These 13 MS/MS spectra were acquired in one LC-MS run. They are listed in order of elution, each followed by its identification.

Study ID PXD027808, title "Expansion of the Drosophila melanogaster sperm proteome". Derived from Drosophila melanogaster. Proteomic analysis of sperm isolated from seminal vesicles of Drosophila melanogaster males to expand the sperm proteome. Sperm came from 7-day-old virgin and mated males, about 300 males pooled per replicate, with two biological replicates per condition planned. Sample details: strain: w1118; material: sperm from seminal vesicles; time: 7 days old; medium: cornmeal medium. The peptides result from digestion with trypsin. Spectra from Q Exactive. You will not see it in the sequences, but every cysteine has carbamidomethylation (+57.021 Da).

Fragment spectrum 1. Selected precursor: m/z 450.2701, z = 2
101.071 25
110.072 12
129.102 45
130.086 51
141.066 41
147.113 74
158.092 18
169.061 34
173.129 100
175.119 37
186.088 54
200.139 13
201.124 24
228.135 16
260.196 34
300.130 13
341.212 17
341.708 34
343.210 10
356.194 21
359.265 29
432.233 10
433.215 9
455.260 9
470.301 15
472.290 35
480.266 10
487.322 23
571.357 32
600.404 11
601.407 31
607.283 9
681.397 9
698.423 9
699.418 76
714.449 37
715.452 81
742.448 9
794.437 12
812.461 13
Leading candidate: ANNLQVIK (99%)
Mods: none; Formula: C39H70N12O12; Explained intensity: 43%; Bonds covered: 6 of 7; From protein: Dynein heavy chain at 16F (Dhc16F, Q9VWZ3); Residues: 3030-3037
Fragment assignments:
m/z 147.113: y(1)
m/z 260.196: y(2)
m/z 359.265: y(3)
m/z 487.322: y(4)
m/z 600.404: y(5)
m/z 714.449: y(6)
m/z 186.088: b(2)
m/z 300.130: b(3)
m/z 129.102: y(1)-H2O
m/z 130.086: y(1)-NH3
m/z 470.301: y(4)-NH3
m/z 169.061: b(2)-NH3
m/z 158.092: a(2)
m/z 356.194: internal NLQ
m/z 455.260: internal NLQV
m/z 101.071: imm. Q

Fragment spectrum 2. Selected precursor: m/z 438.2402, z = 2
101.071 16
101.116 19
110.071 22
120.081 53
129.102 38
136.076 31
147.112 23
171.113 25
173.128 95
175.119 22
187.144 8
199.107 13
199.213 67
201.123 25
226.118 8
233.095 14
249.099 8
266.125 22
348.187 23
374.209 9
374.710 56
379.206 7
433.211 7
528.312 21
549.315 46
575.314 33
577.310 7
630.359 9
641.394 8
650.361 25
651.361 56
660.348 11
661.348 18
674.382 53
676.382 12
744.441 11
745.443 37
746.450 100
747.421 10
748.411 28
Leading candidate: GAPTGLGFR (98%)
Mods: none; Formula: C39H62N12O11; Explained intensity: 18%; Bonds covered: 5 of 8; From protein: Megalin, isoform A (mgl, A8JTM7); Residues: 781-789
Fragment assignments:
m/z 175.119: y(1)
m/z 379.206: y(3)
m/z 549.315: y(5)
m/z 650.361: y(6)
m/z 747.421: y(7)
m/z 374.209: y(7)^2
m/z 226.118: b(3)
m/z 101.071: a(2)
m/z 120.081: imm. F

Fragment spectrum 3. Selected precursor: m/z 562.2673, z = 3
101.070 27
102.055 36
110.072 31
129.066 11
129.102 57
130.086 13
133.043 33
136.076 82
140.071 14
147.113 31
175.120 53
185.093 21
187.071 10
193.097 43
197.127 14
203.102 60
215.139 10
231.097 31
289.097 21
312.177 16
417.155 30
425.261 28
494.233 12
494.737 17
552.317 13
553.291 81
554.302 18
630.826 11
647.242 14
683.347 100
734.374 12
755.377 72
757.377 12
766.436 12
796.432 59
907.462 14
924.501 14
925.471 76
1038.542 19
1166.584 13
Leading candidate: TECQQIEIEELHR (99%)
Mods: only the fixed ones; Formula: C69H113N21O26S; Explained intensity: 54%; Bonds covered: 9 of 12
Fragment assignments:
m/z 175.120: y(1)
m/z 312.177: y(2)
m/z 425.261: y(3)
m/z 554.302: y(4)
m/z 683.347: y(5)
m/z 796.432: y(6)
m/z 925.471: y(7)
m/z 1038.542: y(8)
m/z 231.097: b(2)
m/z 647.242: b(5)
m/z 907.462: y(7)-H2O
m/z 203.102: a(2)
m/z 289.097: internal CQ
m/z 417.155: internal CQQ
m/z 101.070: imm. Q
m/z 102.055: imm. E
m/z 110.072: imm. H
m/z 133.043: imm. C(cam)

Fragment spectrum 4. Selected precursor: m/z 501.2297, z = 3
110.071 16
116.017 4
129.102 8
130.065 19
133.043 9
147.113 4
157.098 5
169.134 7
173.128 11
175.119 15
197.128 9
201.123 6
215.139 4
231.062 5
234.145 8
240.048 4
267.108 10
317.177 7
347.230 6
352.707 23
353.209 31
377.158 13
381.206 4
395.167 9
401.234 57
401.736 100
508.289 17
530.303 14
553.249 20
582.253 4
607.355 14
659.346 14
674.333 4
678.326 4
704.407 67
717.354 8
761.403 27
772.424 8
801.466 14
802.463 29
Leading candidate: HEQWCPTSELSK (99%)
Mods: only the fixed ones; Formula: C64H96N18O22S; Explained intensity: 18%; Bonds covered: 6 of 11
Fragment assignments:
m/z 147.113: y(1)
m/z 234.145: y(2)
m/z 347.230: y(3)
m/z 761.403: y(7)
m/z 381.206: y(7)^2
m/z 267.108: b(2)
m/z 395.167: b(3)
m/z 129.102: y(1)-H2O
m/z 377.158: b(3)-H2O
m/z 110.071: imm. H
m/z 133.043: imm. C(cam)

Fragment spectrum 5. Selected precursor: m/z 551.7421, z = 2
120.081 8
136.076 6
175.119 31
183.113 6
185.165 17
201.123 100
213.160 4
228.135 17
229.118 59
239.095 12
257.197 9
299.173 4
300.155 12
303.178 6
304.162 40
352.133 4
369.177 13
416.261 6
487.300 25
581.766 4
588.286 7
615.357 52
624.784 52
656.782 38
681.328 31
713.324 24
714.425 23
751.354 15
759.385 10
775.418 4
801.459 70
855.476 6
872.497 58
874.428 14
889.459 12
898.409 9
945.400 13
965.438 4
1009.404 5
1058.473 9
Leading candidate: M[Oxidation]GFYEFHR (90%)
Mods: oxidation on M1; Formula: C51H67N13O13S; Explained intensity: 9%; Bonds covered: 3 of 7; From protein: Dynein axonemal heavy chain 7 (Dhc36C, A0A6H2EJG3); Residues: 535-542
Fragment assignments:
m/z 175.119: y(1)
m/z 588.286: y(4)
m/z 751.354: y(5)
m/z 352.133: b(3)
m/z 120.081: imm. F
m/z 136.076: imm. Y
Further peaks fit a co-eluting peptide: DLASVQALQR/2 at m/z 550.81, with b(2) 229.118, b(3) 300.155, y(2) 303.178, y(3) 416.261, y(4) 487.300, y(5) 615.357, y(6) 714.425, y(7) 801.459, y(8) 872.497

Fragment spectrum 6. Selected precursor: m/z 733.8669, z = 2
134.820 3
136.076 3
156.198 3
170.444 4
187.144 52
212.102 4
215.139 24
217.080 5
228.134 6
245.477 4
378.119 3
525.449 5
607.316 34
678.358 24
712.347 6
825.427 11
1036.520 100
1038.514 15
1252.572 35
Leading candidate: TISEPNFAPTYAR (90%)
Mods: none; Formula: C66H99N17O21; Explained intensity: 86%; Bonds covered: 5 of 12; From protein: Eukaryotic translation initiation factor 4G2, isoform A (eIF4G2, Q9VCH1); Residues: 1318-1330
Fragment assignments:
m/z 607.316: y(5)
m/z 678.358: y(6)
m/z 825.427: y(7)
m/z 1036.520: y(9)
m/z 1252.572: y(11)
m/z 215.139: b(2)
m/z 187.144: a(2)
m/z 212.102: internal PN
m/z 217.080: internal SE
m/z 136.076: imm. Y

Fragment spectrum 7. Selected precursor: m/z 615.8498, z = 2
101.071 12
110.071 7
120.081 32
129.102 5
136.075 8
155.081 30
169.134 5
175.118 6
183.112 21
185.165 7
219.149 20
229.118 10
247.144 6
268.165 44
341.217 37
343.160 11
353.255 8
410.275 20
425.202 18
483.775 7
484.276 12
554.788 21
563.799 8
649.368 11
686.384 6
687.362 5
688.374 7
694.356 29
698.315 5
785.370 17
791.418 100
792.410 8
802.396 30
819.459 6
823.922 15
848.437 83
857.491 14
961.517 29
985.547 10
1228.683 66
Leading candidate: VFQGIVM[Oxidation]VPPK (90%)
Mods: oxidation on M7; Formula: C58H95N13O14S; Explained intensity: 29%; Bonds covered: 4 of 10; From protein: Dynein, axonemal, heavy chain 3, isoform D (Dnah3, Q9VZ77); Residues: 2497-2507
Fragment assignments:
m/z 341.217: y(3)
m/z 686.384: y(6)
m/z 247.144: b(2)
m/z 791.418: b(7)
m/z 129.102: y(1)-H2O
m/z 484.276: y(9)-NH3^2
m/z 219.149: a(2)
m/z 101.071: imm. Q
m/z 120.081: imm. F

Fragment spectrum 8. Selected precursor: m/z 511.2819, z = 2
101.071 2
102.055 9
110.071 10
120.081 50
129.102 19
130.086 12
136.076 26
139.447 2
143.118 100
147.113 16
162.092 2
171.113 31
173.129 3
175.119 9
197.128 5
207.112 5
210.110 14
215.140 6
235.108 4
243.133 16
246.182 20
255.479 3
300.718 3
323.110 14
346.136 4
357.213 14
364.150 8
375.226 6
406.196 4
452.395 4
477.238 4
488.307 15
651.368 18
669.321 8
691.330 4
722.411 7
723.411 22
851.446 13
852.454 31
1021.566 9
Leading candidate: GLEAYLEVK (99%)
Mods: none; Formula: C47H76N10O15; Explained intensity: 64%; Bonds covered: 7 of 8; From protein: Dynein heavy chain at 16F (Dhc16F, Q9VWZ3); Residues: 1123-1131
Fragment assignments:
m/z 147.113: y(1)
m/z 246.182: y(2)
m/z 375.226: y(3)
m/z 488.307: y(4)
m/z 651.368: y(5)
m/z 722.411: y(6)
m/z 851.446: y(7)
m/z 171.113: b(2)
m/z 129.102: y(1)-H2O
m/z 130.086: y(1)-NH3
m/z 357.213: y(3)-H2O
m/z 143.118: a(2)
m/z 207.112: internal AY-CO
m/z 215.140: internal LE-CO
m/z 235.108: internal AY
m/z 243.133: internal LE
m/z 364.150: internal EAY
m/z 406.196: internal YLE
m/z 477.238: internal LEAY
m/z 102.055: imm. E
m/z 136.076: imm. Y

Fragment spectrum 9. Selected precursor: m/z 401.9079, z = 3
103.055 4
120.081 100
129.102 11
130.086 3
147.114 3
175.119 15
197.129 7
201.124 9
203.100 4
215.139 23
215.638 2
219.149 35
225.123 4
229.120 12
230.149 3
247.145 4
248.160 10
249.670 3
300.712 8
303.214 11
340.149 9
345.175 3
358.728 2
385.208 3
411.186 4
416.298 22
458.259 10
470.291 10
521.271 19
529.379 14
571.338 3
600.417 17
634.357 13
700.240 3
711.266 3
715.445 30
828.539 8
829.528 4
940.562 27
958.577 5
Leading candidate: FVELDALIKR (99%)
Mods: none; Formula: C56H94N14O15; Explained intensity: 62%; Bonds covered: 8 of 9; From protein: MIP05510p (CG12973, Q9VP43); Residues: 1028-1037
Fragment assignments:
m/z 175.119: y(1)
m/z 303.214: y(2)
m/z 416.298: y(3)
m/z 529.379: y(4)
m/z 600.417: y(5)
m/z 300.712: y(5)^2
m/z 715.445: y(6)
m/z 828.539: y(7)
m/z 247.145: b(2)
m/z 470.291: y(8)-H2O^2
m/z 219.149: a(2)
m/z 201.124: internal VE-CO
m/z 229.120: internal VE
m/z 120.081: imm. F

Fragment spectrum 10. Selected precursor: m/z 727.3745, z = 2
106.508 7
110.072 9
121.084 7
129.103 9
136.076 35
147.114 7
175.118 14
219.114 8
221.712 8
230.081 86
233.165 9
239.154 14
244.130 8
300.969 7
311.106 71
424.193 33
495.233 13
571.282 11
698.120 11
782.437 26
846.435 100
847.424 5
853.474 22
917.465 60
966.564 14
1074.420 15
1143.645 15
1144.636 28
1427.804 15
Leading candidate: YM[Oxidation]ILAPAIM[Oxidation]AAEK (90%)
Mods: oxidation on M2 and oxidation on M9; Formula: C65H108N14O19S2; Explained intensity: 59%; Bonds covered: 5 of 12; From protein: Isoform 11e of Myosin heavy chain, muscle (Mhc, P05661-13); Residues: 723-735
Fragment assignments:
m/z 147.114: y(1)
m/z 846.435: y(8)
m/z 917.465: y(9)
m/z 1143.645: y(11)
m/z 311.106: b(2)
m/z 424.193: b(3)
m/z 129.103: y(1)-H2O
m/z 782.437: y(8)-CH4SO
m/z 853.474: y(9)-CH4SO
m/z 966.564: y(10)-CH4SO
m/z 136.076: imm. Y

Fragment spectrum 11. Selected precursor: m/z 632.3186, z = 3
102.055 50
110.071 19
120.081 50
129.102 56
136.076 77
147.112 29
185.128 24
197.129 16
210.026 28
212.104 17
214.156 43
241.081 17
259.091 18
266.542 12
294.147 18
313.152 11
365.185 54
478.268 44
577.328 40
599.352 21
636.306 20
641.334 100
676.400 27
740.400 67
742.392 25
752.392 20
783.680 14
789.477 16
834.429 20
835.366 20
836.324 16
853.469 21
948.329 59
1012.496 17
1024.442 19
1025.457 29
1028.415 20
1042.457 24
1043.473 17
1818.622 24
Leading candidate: QLPNTTEEEIVYLAM[Oxidation]K (90%)
Mods: oxidation on M15; Formula: C83H135N19O29S; Explained intensity: 61%; Bonds covered: 7 of 15
Fragment assignments:
m/z 147.112: y(1)
m/z 294.147: y(2)
m/z 365.185: y(3)
m/z 478.268: y(4)
m/z 641.334: y(5)
m/z 740.400: y(6)
m/z 853.469: y(7)
m/z 1042.457: b(9)
m/z 129.102: y(1)-H2O
m/z 676.400: y(6)-CH4SO
m/z 1024.442: b(9)-H2O
m/z 1025.457: b(9)-NH3
m/z 214.156: a(2)
m/z 185.128: internal LA
m/z 212.104: internal PN
m/z 241.081: internal EE-H2O
m/z 259.091: internal EE
m/z 313.152: internal PNT
m/z 102.055: imm. E
m/z 136.076: imm. Y

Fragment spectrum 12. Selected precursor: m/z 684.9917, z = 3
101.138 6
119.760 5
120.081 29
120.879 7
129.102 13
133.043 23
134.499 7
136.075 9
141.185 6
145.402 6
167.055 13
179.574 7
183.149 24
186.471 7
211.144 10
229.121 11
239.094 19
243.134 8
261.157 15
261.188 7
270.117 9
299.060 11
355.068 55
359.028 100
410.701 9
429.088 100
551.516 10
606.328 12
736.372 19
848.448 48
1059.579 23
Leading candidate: IDDFNETCPLLELMTNK (90%)
Mods: only the fixed ones; Formula: C88H141N21O31S2; Explained intensity: 24%; Bonds covered: 4 of 16; From protein: Male fertility factor kl3 (kl-3, A8Y5B7); Residues: 1445-1461
Fragment assignments:
m/z 261.157: y(2)
m/z 606.328: y(5)
m/z 848.448: y(7)
m/z 229.121: b(2)
m/z 129.102: y(1)-H2O
m/z 120.081: imm. F
m/z 133.043: imm. C(cam)

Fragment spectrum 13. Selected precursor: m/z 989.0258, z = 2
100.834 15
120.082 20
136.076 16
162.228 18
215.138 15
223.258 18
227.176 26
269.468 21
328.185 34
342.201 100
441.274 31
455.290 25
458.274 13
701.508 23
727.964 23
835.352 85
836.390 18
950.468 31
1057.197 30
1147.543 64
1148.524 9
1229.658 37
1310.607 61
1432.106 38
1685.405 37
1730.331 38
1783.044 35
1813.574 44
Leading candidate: LLDLVLYAQLVDQCDAK (90%)
Mods: only the fixed ones; Formula: C88H145N21O28S; Explained intensity: 48%; Bonds covered: 6 of 16; From protein: Glyceraldehyde-3-phosphate dehydrogenase (Gapdh3, Q7JY07); Residues: 322-338
Fragment assignments:
m/z 835.352: y(7)
m/z 1147.543: y(10)
m/z 1310.607: y(11)
m/z 227.176: b(2)
m/z 342.201: b(3)
m/z 455.290: b(4)
m/z 328.185: internal DLV
m/z 441.274: internal LDLV
m/z 136.076: imm. Y